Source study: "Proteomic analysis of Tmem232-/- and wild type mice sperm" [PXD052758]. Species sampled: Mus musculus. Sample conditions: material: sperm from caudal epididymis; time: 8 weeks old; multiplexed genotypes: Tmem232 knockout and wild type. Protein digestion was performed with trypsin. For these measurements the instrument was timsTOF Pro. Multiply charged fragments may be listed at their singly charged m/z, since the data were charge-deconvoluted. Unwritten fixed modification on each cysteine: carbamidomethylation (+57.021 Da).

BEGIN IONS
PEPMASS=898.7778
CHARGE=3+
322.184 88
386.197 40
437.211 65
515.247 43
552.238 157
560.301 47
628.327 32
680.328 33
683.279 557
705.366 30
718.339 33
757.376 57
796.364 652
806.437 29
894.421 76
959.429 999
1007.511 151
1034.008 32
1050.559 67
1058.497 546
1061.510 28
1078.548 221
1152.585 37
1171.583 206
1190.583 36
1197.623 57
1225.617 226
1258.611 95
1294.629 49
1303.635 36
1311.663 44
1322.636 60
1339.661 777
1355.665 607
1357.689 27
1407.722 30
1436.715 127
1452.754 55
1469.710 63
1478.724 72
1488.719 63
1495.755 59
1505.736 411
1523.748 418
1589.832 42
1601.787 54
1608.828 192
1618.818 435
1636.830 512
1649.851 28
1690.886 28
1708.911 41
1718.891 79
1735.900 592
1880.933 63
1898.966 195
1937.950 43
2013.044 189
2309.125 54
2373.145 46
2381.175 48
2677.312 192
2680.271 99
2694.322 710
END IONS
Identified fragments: 322.18 y_2; 437.21 y_3; 552.24 y_4; 683.28 y_5; 796.36 y_6; 959.43 y_7; 1058.50 y_8; 1171.58 y_9; 1258.61 y_10; 1355.67 y_11; 1469.71 y_12; 1937.95 y_16; 1034.01 y_17++; 2309.13 y_19; 1190.58 y_20++; 386.20 b_4; 515.25 b_5; 628.33 b_6; 757.38 b_7; 894.42 b_8; 1007.51 b_9; 1078.55 b_10; 1225.62 b_11; 1339.66 b_12; 1436.72 b_13; 1523.75 b_14; 1636.83 b_15; 1735.90 b_16; 1898.97 b_17; 2373.15 b_21; 1303.64 y_22-NH3++; 1061.51 b_10-NH3; 1322.64 b_12-NH3; 1505.74 b_14-H2O; 1618.82 b_15-H2O; 1718.89 b_16-NH3; 1880.93 b_17-H2O; 1050.56 a_10; 1197.62 a_11; 1311.66 a_12; 1495.76 a_14; 1608.83 a_15; 2694.32 prec
Hits:
1. ADKAELEHIAFNPSLVYLMDDFR (0.99)
Chemical formula: C122H184N30O37S; Monoisotopic mass: 2693.3159 Da; Mass error: -1.6 ppm; Intensity explained: 89%; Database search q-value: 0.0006; Protein match: Collagen alpha-3(VI) chain (Col6a3, E9PWQ3); Position in protein: 780-802; Organism: Mus musculus; Observed mass: 2693.312 Da